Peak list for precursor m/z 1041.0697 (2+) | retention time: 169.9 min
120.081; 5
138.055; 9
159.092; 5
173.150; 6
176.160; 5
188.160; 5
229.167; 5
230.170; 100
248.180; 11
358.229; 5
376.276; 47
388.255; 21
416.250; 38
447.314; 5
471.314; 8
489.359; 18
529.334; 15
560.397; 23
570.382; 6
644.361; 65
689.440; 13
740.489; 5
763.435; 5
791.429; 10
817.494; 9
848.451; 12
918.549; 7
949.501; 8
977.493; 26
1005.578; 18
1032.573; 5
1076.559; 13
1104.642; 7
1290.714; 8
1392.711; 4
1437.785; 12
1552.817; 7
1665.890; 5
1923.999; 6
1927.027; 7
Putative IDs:
- [+229.1629]-WLDFGEVSTQEALK[+229.1629] | very high
Mods: a TMT 6/10/11-plex tag on the N-terminus and a TMT 6/10/11-plex tag on K14
Error: +0.1 ppm
Cleavages seen: 13 of 13
Protein: Abasic site processing protein HMCES (HMCES, Q96FZ2)
Neutral mass: 2080.125 Da
Peak assignments: cleaved tag (230.170), b3 (644.361), y1 (376.276), b1 (416.250), b6 (977.493), y3 (560.397), a1 (388.255), y2 (489.359), y7 (1005.578), b2 (529.334), b7 (1076.559), y4 (689.440), b5 (848.451), y11 (1437.785), b4 (791.429), y5 (817.494), a6 (949.501), y10 (1290.714), y6 (918.549), y8 (1104.642), y12 (1552.817), Imm-W (159.092), y13 (1665.890), a4 (763.435), Imm-F (120.081), b10 (1392.711)

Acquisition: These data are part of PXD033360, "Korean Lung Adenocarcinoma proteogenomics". Material from Homo sapiens was analysed. The sample: material: lung tissue; clinical group: never-smoker lung adenocarcinoma without EGFR or ALK alteration; extract: tryptic peptides, high-pH reversed-phase fraction, global proteome; fraction: 2. Digest: trypsin. Run on Q Exactive, fragmented with HCD.